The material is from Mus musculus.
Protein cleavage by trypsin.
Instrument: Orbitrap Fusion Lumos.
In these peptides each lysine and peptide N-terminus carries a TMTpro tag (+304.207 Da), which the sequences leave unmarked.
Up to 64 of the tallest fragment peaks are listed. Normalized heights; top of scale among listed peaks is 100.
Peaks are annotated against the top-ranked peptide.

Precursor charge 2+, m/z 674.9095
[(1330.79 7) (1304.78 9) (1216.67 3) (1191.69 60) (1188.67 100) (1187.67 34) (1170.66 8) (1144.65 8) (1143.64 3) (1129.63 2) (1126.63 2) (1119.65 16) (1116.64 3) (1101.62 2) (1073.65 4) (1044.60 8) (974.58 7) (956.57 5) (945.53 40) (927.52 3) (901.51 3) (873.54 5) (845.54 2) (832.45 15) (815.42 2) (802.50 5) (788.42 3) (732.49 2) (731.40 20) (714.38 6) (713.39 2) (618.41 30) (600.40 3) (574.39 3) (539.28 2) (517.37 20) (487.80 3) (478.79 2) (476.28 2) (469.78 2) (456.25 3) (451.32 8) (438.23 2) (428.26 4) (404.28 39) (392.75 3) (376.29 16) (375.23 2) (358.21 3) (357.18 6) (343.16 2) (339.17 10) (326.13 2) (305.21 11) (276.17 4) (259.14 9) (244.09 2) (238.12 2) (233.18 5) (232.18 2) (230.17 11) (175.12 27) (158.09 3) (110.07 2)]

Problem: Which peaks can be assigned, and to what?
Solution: y1 +R at 175.12 | y2 +T at 276.17 | y3 +V at 375.23 | y4 +T at 476.28 | y7 +PSA at 731.40 | y8 +T at 832.45 | y9 +L at 945.53 | b1 +V at 404.28 | b2 +L at 517.37 | b3 +T at 618.41 | b5 +PS at 802.50 | b6 +A at 873.54 | b7 +T at 974.58 | b8 +V at 1073.65 | y1-NH3 at 158.09 | y2-NH3 at 259.14 | y3-NH3 at 358.21 | y7-H2O at 713.39 | y7-NH3 at 714.38 | y8-NH3 at 815.42 | y9-H2O at 927.52 | b3-H2O at 600.40 | b7-H2O at 956.57 | a1 at 376.29 | a6 at 845.54 | internal TPSA at 357.18 | internal PSATV at 456.25 | tag ion at 305.21

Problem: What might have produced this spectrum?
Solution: {"VLTPSATVTR": "99%"}